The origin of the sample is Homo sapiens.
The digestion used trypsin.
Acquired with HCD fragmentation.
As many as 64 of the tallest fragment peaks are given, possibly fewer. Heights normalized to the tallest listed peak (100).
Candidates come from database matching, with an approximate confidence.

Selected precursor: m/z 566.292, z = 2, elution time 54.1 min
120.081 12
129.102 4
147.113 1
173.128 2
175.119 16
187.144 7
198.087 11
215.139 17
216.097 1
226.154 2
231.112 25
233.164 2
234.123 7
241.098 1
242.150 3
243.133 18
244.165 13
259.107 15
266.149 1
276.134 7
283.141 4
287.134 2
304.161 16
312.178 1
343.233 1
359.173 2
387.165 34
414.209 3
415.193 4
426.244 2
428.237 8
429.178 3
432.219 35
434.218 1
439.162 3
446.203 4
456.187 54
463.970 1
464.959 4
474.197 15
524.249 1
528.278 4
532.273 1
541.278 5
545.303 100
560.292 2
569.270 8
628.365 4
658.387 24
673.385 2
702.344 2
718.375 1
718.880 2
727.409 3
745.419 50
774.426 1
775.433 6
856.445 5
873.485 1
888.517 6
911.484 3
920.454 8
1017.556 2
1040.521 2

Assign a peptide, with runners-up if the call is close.
[-17.0265]-QFQSILQER
Confidence: almost certain

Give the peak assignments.
175.119  y1
304.161  y2
432.219  y3
545.303  y4
658.387  y5
745.419  y6
873.485  y7
259.107  b2
387.165  b3
474.197  b4
287.134  y2-NH3
414.209  y3-H2O
415.193  y3-NH3
528.278  y4-NH3
727.409  y6-H2O
856.445  y7-NH3
428.237  y7-H2O 2+
241.098  b2-H2O
456.187  b4-H2O
569.270  b5-H2O
231.112  a2
359.173  a3
446.203  a4
198.087  internal QS-H2O
216.097  internal QS
242.150  internal LQ
276.134  internal FQ
120.081  Imm-F

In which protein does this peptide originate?
Putative ATP-dependent RNA helicase DHX57 (DHX57, Q6P158), residues 533 to 541.

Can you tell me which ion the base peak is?
The peak at m/z 545.303 comes from y4, that is, the last 4 residues (LQER), charge 1+.

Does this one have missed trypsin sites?
No site was missed.